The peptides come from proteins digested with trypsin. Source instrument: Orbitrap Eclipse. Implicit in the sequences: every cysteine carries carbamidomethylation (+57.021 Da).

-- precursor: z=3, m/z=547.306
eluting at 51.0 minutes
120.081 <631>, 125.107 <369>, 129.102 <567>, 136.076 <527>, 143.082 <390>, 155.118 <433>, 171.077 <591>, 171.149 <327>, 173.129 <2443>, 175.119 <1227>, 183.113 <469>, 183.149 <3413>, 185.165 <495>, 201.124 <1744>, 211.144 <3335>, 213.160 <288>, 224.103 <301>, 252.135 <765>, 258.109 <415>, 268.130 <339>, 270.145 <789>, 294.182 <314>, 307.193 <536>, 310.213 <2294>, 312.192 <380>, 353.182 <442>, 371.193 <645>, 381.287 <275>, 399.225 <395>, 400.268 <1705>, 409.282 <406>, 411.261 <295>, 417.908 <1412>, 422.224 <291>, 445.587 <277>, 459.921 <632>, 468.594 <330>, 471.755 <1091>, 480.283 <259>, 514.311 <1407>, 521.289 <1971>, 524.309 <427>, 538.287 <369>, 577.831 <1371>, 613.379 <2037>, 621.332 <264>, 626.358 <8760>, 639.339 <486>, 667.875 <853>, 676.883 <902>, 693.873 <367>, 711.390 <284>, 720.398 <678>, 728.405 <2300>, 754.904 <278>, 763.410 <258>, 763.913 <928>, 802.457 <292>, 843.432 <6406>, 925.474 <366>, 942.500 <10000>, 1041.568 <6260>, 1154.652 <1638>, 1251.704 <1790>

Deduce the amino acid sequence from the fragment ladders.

The neutral mass of the precursor (m/z 547.306, 3+) is 1638.896 Da.

The y series goes from the C-terminus, and its starting value is water plus a proton (19.018):
y1 175.119: +156.101 = R
y3 400.268: +225.149 = a gap, perhaps K + P
y4 514.311: +114.043 = N
y5 613.379: +99.068 = V
y6 728.405: +115.026 = D
y7 843.432: +115.027 = D
y8 942.500: +99.068 = V
y9 1041.568: +99.068 = V
y10 1154.652: +113.084 = L/I
y11 1251.704: +97.052 = P
From the last y ion to the whole peptide (MH+): 388.20 = a gap that this step does not resolve

From these steps alone: {388.20}PLVVDDVN{225.149}R. Leu and Ile weigh the same, so both are written L.

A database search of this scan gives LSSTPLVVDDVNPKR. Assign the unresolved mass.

- LSST: calculated 388.196, observed 388.20
- PK: calculated 225.148, observed 225.149
Whole peptide: calculated 1638.894 Da, measured 1638.896.

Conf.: very high
Fragment ions:
- y8, 942.500
- y11 2+, 626.358
- y7, 843.432
- y9, 1041.568
- int(PL-CO), 183.149
- int(PL), 211.144
- a2, 173.129
- y6, 728.405
- int(PLV), 310.213
- y5, 613.379
- y9 2+, 521.289
- y11, 1251.704
- b2, 201.124
- y3, 400.268
- y10, 1154.652
- y4, 514.311
- y10 2+, 577.831
- y1, 175.119
- y8 2+, 471.755
- y14 2+, 763.913
- y12 2+, 676.883
- y12-H2O 2+, 667.875
- b3-H2O, 270.145
- y13 2+, 720.398
- b4-H2O, 371.193
- y5 2+, 307.193
- int(LV-CO), 185.165
- int(PLVVDD), 639.339
- b2-H2O, 183.113
- int(PLVVD), 524.309
- int(PLVV), 409.282
- int(STPL), 399.225
- int(TPL), 312.192
- y8-NH3, 925.474
- int(TPL-H2O), 294.182
- int(TPLV), 411.261
- y7 2+, 422.224
- int(LV), 213.160
- y14-H2O 2+, 754.904